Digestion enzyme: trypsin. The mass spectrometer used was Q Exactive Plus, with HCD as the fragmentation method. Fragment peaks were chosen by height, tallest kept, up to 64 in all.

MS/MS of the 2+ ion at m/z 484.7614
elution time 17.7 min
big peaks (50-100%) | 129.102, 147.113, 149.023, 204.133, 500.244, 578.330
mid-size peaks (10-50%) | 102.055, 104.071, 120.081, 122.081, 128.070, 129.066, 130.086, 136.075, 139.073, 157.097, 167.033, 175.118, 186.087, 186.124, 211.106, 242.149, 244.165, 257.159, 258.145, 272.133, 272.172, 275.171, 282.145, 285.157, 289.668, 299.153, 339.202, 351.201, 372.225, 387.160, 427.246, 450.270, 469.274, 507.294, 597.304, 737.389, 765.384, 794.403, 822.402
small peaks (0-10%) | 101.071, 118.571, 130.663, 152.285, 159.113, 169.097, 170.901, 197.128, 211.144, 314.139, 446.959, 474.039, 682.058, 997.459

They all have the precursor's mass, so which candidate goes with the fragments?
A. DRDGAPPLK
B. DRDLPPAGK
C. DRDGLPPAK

Option B. b and y ions matched to peaks: 5 for A, 13 for B and 5 for C.

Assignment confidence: very strong, 99%
Ion assignments: 129.102 is y1-H2O; 130.086 is y1-NH3; 147.113 is y1; 186.124 is y2-H2O; 204.133 is y2; 257.159 is y3-H2O; 258.145 is y3-NH3; 272.133 is b2; 275.171 is y3; 299.153 is b5²⁺; 372.225 is y4; 387.160 is b3; 427.246 is y8²⁺; 469.274 is y5; 500.244 is b4; 597.304 is b5; 737.389 is a7; 765.384 is b7; 822.402 is b8